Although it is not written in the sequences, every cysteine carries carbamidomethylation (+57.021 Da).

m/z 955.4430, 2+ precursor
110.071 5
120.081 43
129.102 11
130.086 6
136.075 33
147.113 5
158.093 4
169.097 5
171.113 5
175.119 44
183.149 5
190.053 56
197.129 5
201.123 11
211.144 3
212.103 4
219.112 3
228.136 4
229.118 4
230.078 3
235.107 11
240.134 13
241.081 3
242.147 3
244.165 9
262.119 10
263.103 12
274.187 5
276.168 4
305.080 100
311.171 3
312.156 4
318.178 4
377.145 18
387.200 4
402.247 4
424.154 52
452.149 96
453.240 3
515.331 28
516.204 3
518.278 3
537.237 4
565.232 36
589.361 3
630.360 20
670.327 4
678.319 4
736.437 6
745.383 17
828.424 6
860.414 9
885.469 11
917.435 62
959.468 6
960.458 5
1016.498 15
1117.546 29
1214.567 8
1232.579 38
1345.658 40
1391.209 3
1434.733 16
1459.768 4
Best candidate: (+42.01)-M(+15.99)DFIIDTVGDDDLQVR
Match confidence: near certain, 99%
PTMs: acetylation on the N-terminus and oxidation on M1 | Elemental formula: C81H128N20O31S | Mass error: -3.2 ppm | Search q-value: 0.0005 | Observed mass: 1908.871 Da | Order not fixed by the main ion series: none
Ions assigned: b2 = 305.080 | b3 = 452.149 | y8 = 917.435 | b1 = 190.053 | a3 = 424.154 | y1 = 175.119 | Imm-F = 120.081 | y12 = 1345.658 | y11 = 1232.579 | b4 = 565.232 | y10 = 1117.546 | y4 = 515.331 | y5 = 630.360 | y6 = 745.383 | y9 = 1016.498 | DF internal = 263.103 | DF-CO internal = 235.107 | TV internal = 201.123 | y7 = 860.414 | y11-H2O = 1214.567 | y2 = 274.187 | y3 = 402.247 | y1-NH3 = 158.093 | a4 = 537.237 | QV internal = 228.136 | ID internal = 229.118 | b5 = 678.319 | b2-CH4SO = 241.081

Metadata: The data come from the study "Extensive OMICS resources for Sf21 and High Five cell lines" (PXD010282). The study covers Spodoptera frugiperda and Trichoplusia ni. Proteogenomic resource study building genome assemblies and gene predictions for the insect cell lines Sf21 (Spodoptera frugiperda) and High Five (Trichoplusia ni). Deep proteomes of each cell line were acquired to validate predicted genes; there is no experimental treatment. Digest: trypsin. Where isotope peaks gave a fragment's charge, it was converted to its singly charged m/z.